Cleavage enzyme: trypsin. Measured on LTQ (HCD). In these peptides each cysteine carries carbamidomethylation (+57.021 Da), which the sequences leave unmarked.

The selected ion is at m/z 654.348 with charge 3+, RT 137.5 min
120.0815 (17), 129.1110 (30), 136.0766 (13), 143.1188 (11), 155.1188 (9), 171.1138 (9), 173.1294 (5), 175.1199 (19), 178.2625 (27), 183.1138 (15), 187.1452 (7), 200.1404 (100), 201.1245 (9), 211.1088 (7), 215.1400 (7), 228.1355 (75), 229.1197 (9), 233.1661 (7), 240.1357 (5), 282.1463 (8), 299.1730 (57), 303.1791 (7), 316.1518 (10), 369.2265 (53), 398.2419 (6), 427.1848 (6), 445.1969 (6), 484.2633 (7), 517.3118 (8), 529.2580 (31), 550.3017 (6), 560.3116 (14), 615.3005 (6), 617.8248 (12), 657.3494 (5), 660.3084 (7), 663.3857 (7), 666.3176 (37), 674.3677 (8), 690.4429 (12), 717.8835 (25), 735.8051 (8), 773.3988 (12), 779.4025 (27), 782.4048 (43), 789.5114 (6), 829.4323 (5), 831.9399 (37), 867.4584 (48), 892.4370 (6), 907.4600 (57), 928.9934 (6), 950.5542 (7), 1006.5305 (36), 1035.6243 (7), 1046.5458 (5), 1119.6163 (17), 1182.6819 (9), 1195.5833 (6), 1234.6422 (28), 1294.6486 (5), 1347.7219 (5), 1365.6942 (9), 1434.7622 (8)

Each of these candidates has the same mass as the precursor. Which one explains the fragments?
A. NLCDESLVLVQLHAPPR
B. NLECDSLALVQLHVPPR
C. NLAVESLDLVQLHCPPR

The peptide is NLAVESLDLVQLHCPPR (C). Matched ions (b and y): 4 for A, 5 for B and 21 for C.

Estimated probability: 0.99
Marked peaks:
175.12 y1
369.23 y3
529.26 y4
666.32 y5
779.40 y6
907.46 y7
1006.53 y8
1119.62 y9
560.31 y9²⁺
1234.64 y10
617.82 y10²⁺
1347.72 y11
674.37 y11²⁺
1434.76 y12
717.88 y12²⁺
782.40 y13²⁺
831.94 y14²⁺
867.46 y15²⁺
228.14 b2
299.17 b3
398.24 b4
773.40 y13-H2O²⁺
211.11 b2-NH3
282.15 b3-NH3
200.14 a2
143.12 int AV-CO
171.11 int AV
173.13 int SL-CO
183.11 int SL-H2O
201.12 int SL
229.12 int VE
316.15 int VES
445.20 int ESLD